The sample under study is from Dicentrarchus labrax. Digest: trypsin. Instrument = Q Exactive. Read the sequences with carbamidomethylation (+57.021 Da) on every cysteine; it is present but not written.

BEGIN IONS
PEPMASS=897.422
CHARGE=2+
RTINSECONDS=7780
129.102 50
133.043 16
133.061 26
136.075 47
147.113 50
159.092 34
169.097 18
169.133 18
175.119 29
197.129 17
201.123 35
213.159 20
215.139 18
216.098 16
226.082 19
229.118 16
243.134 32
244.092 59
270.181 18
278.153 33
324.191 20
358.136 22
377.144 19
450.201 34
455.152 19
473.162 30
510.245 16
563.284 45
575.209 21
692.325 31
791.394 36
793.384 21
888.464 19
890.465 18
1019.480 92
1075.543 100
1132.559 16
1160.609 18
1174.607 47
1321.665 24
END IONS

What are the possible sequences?
DQNDFVGQVVELGDMK, probability 99%

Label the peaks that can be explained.
147.113 (y1 +K) | 278.153 (y2 +M) | 450.201 (y4 +GD) | 563.284 (y5 +L) | 692.325 (y6 +E) | 791.394 (y7 +V) | 890.465 (y8 +V) | 1075.543 (y10 +GQ) | 1174.607 (y11 +V) | 244.092 (b2 +DQ) | 358.136 (b3 +N) | 473.162 (b4 +D) | 129.102 (y1-H2O) | 226.082 (b2-H2O) | 455.152 (b4-H2O) | 216.098 (a2) | 201.123 (internal VE-CO) | 215.139 (internal EL-CO) | 229.118 (internal VE) | 243.134 (internal EL) | 377.144 (internal NDF)

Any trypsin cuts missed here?
Zero missed sites.

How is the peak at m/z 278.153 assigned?
Assignment for m/z 278.153: y2, i.e. the last 2 residues (MK), charge 1+.

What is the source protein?
Cyclin-G-associated kinase (gak, A0A8P4G3Q3), residues 23 to 38.

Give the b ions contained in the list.
b2, b3 and b4.